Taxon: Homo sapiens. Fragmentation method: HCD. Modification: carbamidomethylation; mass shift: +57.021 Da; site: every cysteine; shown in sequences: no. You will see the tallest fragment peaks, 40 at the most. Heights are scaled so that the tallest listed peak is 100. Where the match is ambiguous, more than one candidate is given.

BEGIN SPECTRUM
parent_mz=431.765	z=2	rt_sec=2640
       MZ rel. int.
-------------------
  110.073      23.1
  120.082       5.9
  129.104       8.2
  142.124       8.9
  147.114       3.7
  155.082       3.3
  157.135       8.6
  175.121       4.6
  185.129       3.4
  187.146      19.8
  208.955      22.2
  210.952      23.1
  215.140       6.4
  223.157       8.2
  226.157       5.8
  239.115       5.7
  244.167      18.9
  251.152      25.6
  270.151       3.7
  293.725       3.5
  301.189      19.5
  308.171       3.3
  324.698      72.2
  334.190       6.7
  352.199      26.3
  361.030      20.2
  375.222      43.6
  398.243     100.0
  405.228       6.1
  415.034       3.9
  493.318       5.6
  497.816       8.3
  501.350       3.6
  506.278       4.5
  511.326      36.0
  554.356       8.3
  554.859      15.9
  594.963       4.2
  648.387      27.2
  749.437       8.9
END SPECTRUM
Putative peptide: LTHLPGPK (99%)
Modifications: none
Formula: C40H67N11O10
Calculated mass: 861.5072 Da
Matched intensity: 75%
Bond coverage: 7 of 7
Marked peaks: y1 147.114; y2 244.167; y3 301.189; y4 398.243; y5 511.326; y6 648.387; y6^2 324.698; y7 749.437; y7^2 375.222; b2 215.140; b3 352.199; y1-H2O 129.104; y2-H2O 226.157; b3-H2O 334.190; a2 187.146; PG internal 155.082; HL-CO internal 223.157; TH internal 239.115; HL internal 251.152; HLPG internal 405.228; imm H 110.073